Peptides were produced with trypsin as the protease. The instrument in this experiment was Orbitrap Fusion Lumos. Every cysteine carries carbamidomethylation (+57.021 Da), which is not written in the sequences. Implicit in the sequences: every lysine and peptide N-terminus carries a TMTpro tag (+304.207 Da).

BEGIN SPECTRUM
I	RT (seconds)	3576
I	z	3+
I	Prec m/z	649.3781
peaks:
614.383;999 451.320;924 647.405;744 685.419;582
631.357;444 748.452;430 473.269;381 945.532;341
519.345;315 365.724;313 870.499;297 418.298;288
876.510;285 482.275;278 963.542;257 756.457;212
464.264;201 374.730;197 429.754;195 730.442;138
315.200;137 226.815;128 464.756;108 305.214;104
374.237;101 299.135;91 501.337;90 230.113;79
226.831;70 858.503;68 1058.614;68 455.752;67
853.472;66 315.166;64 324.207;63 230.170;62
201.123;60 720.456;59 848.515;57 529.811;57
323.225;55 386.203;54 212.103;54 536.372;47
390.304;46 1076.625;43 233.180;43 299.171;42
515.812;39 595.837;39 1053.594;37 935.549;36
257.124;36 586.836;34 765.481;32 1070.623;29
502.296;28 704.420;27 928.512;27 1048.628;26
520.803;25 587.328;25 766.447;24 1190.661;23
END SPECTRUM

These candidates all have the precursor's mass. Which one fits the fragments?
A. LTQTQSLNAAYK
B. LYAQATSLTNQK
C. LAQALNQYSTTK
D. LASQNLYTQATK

Option A, LTQTQSLNAAYK. A count of matched b and y ions gives 14 for A, 2 for B, 2 for C and 3 for D.

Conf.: 99%
Interpreted peaks: 614.38: y2+, 451.32: y1+, 647.41: b3+, 685.42: y3+, 748.45: b4+, 945.53: b6-H2O+, 519.35: b2+, 870.50: y5+, 418.30: b1+, 876.51: b5+, 963.54: b6+, 756.46: y4+, 730.44: b4-H2O+, 305.21: tag ion, 501.34: b2-H2O+, 230.11: internal TQ, 858.50: b5-H2O+, 1058.61: b7-H2O+, 853.47: y5-NH3+, 315.17: internal SLN, 201.12: internal SL, 720.46: a4+, 848.52: a5+, 386.20: internal SLNA, 212.10: internal TQ-H2O, 390.30: a1+, 1076.63: b7+, 299.17: internal LNA, 1053.59: y7-NH3+, 935.55: a6+, 257.12: internal NAA, 1070.62: y7+, 1048.63: a7+, 1190.66: b8+